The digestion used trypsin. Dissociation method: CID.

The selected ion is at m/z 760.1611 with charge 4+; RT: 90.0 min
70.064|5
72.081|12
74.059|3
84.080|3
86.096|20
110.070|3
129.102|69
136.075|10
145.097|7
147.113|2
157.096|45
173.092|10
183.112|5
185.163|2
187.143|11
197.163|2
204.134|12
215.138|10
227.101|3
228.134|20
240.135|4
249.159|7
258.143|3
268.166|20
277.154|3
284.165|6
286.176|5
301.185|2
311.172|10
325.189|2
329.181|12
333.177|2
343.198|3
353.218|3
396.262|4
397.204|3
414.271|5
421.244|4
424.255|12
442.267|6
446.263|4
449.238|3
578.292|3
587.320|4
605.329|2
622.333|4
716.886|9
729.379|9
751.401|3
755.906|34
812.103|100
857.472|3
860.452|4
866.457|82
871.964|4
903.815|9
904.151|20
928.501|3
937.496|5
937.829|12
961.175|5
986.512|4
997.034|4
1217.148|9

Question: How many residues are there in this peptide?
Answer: Its length is 29 residues.

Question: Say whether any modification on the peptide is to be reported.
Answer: Negative.

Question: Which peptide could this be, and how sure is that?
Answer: GVATLYPETIHIVTLADTGVEKPADLEGK [near certain]

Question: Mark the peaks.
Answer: 129.102 (a2), 157.096 (b2), 755.906 (precursor-NH3⁴⁺), 86.096 (Imm-L/I), 904.151 (y25³⁺ 13C), 228.134 (b3), 268.166 (internal ATL-H2O), 329.181 (b4), 424.255 (b5-H2O), 937.829 (y26³⁺ 13C), 72.081 (Imm-V), 204.134 (y2), 187.143 (internal TL-CO), 136.075 (Imm-Y), 311.172 (b4-H2O), 215.138 (internal TL), 173.092 (internal AT), 729.379 (y7), 1217.148 (y23²⁺), 903.815 (y25³⁺), 249.159 (internal LY-CO), 145.097 (internal AT-CO), 442.267 (b5), 70.064 (Imm-P), 286.176 (internal ATL), 961.175 (y27³⁺), 937.496 (y26³⁺), 414.271 (a5), 587.320 (b6-H2O), 997.034 (y19²⁺), 446.263 (y4), 240.135 (internal EK-H2O), 622.333 (y12²⁺), 986.512 (y9), 871.964 (y17²⁺), 277.154 (internal LY), 258.143 (internal EK), 449.238 (internal ATLY), 84.080 (Imm-K-NH3), 74.059 (y1²⁺), 578.292 (internal PETIH), 110.070 (Imm-H), 928.501 (y18²⁺), 227.101 (internal PE), 857.472 (y8), 333.177 (y3), 147.113 (y1), 605.329 (b6), 301.185 (a4)